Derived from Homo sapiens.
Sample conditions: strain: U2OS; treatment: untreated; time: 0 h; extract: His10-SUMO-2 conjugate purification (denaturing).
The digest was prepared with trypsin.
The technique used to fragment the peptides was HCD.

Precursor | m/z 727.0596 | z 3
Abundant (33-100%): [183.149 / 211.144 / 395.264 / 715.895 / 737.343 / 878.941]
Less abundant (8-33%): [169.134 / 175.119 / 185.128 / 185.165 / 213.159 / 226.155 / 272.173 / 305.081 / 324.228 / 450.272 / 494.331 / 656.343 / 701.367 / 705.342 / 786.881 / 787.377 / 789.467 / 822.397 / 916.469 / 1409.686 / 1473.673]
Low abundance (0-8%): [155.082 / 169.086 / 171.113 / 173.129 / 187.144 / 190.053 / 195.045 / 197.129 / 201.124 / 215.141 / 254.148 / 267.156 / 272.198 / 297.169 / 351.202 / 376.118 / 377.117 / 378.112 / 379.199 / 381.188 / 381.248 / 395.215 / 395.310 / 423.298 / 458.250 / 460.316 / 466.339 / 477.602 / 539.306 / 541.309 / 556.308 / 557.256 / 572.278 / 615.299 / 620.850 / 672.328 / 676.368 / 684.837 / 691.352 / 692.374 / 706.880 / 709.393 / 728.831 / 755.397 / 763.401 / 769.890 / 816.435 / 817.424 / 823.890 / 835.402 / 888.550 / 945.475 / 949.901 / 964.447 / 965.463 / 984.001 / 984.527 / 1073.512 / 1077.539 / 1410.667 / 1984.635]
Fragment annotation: 175.119 = y1 +R; 556.308 = y4 +HML; 816.435 = y6 +IM(+15.99); 945.475 = y7 +E; 1073.512 = y8 +Q; 1473.673 = y12; 737.343 = y12²⁺; 786.881 = y13²⁺ +V; 822.397 = y14²⁺ +A; 878.941 = y15²⁺ +I; 984.001 = y17²⁺ +PI; 656.343 = y17³⁺; 213.159 = b2 +IV; 423.298 = b4 +PI; 1409.686 = y12-CH4SO; 705.342 = y12-CH4SO²⁺; 728.831 = y12-NH3²⁺; 185.165 = a2; 324.228 = int PII; 381.248 = int IAVP; 395.264 = int PIIA; 494.331 = int PIIAV; 787.377 = y13²⁺ 13C
Leading candidate: IVPIIAVPSSEQEIM(+15.99)HMLR (confidence 0.90); or IVPIIAVPSSEQEIMHM(+15.99)LR (confidence 0.05)
Formula: C96H163N25O28S2
Theoretical neutral mass: 2178.1541 Da
Explained intensity: 47%
Backbone bonds with an ion: 10 of 18
From protein: CASP8-associated protein 2 (CASP8AP2, Q9UKL3)
Taxon: Homo sapiens